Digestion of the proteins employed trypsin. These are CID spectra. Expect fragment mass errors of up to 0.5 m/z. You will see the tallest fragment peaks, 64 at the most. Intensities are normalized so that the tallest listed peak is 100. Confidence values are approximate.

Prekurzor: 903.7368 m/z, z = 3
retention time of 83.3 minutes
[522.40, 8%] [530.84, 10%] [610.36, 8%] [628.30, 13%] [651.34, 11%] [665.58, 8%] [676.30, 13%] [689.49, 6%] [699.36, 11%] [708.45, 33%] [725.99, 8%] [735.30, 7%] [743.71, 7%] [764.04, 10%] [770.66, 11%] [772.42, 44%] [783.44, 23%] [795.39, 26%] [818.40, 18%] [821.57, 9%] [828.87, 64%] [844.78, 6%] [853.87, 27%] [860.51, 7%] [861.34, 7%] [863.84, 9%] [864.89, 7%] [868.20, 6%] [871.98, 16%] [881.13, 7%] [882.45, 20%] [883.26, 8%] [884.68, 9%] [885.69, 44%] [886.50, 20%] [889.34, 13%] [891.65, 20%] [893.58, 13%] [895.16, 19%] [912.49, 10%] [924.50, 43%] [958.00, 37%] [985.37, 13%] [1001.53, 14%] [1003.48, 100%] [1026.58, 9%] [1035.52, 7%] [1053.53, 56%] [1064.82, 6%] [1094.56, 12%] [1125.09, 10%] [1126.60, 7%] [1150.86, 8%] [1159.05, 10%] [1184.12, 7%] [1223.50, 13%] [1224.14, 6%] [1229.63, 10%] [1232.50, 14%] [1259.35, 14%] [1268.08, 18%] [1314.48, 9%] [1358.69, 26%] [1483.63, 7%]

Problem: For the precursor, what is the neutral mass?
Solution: The neutral mass is 2708.189 Da, from (m/z − 1.00728) × 3.

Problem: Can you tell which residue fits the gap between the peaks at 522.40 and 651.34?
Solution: The gap is 128.94, which matches glutamate (E), residue mass 129.04.

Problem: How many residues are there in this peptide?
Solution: 22 amino acid residues.

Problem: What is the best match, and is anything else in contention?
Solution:
* (+229.16)-ESENEANPEEQGLEESGEEFAR - 0.99

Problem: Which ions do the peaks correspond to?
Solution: 522.40 is y4, 651.34 is y5, 676.30 is y12 2+, 689.49 is b4, 708.45 is y6, 772.42 is b12 2+, 795.39 is y7, 818.40 is b5, 828.87 is b13 2+, 853.87 is y15 2+, 884.68 is b14-H2O 2+, 889.34 is b6, 893.58 is b14 2+, 924.50 is y8, 958.00 is b15 2+, 1001.53 is b16 2+, 1003.48 is b7, 1035.52 is y9-H2O, 1053.53 is y9, 1094.56 is b18 2+, 1159.05 is b19 2+, 1223.50 is y11 or b20-H2O 2+, 1229.63 is b9, 1232.50 is b20 2+, 1268.08 is b21 2+, 1358.69 is b10

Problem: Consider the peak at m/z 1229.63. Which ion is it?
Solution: m/z 1229.63 is b9: the first 9 residues (ESENEANPE), charge 1+.